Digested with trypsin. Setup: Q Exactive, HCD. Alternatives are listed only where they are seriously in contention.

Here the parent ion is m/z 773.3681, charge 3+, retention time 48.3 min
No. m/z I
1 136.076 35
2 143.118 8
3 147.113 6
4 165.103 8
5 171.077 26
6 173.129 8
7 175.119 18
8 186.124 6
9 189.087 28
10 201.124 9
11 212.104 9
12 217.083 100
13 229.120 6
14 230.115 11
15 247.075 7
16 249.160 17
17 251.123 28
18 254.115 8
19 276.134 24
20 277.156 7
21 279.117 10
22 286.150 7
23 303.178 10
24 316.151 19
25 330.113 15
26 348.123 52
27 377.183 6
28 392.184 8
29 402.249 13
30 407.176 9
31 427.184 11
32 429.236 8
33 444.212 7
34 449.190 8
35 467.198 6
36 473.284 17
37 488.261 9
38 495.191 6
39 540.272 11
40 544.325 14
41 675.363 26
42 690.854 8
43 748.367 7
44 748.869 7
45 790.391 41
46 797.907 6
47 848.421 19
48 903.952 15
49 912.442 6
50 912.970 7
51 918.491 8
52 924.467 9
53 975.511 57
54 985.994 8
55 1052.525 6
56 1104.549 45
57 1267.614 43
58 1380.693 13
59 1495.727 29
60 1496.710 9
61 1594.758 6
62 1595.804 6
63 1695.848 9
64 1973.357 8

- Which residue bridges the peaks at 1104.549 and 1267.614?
  The residue mass of tyrosine (Y) is 163.063, which matches the gap of 163.065.

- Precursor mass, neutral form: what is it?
  2317.082 Da, calculated as (m/z − 1.00728) × 3.

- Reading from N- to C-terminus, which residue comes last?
  Arginine, R.

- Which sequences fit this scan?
  TDMFQTVDLYEGKDMAAVQR (0.99)

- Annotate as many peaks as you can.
  immonium Y (136.076) | internal-TV-CO (173.129) | y1 (175.119) | internal-GK (186.124) | a2 (189.087) | internal-TV (201.124) | internal-QT-H2O (212.104) | b2 (217.083) | internal-DL (229.120) | internal-QT (230.115) | internal-DM (247.075) | internal-LY-CO (249.160) | internal-MF-CO (251.123) | internal-FQ (276.134) | internal-LY (277.156) | internal-MF (279.117) | y2-NH3 (286.150) | y2 (303.178) | internal-TVD (316.151) | b3-H2O (330.113) | b3 (348.123) | internal-FQT (377.183) | internal-DLY (392.184) | y3 (402.249) | internal-MFQ (407.176) | internal-TVDL (429.236) | internal-QTVD (444.212) | a4 (467.198) | y4 (473.284) | y9++ (488.261) | b4 (495.191) | y5 (544.325) | y6 (675.363) | y12++ (690.854) | y13++ (748.367) | y13++ 13C (748.869) | y7 (790.391) | y14++ (797.907) | y15++ (848.421) | y16-NH3++ (903.952) | y16++ (912.442) | y8 (918.491) | y9 (975.511) | y17++ (985.994) | y10 (1104.549) | y11 (1267.614) | y12 (1380.693) | y13 (1495.727) | y15 (1695.848)

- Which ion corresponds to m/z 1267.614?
  The identity of the m/z 1267.614 peak is y11: the last 11 residues (YEGKDMAAVQR), charge 1+.

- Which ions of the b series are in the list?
  b2, b3 and b4.

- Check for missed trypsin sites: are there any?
  Cleavage was missed after K13, for a total of 1.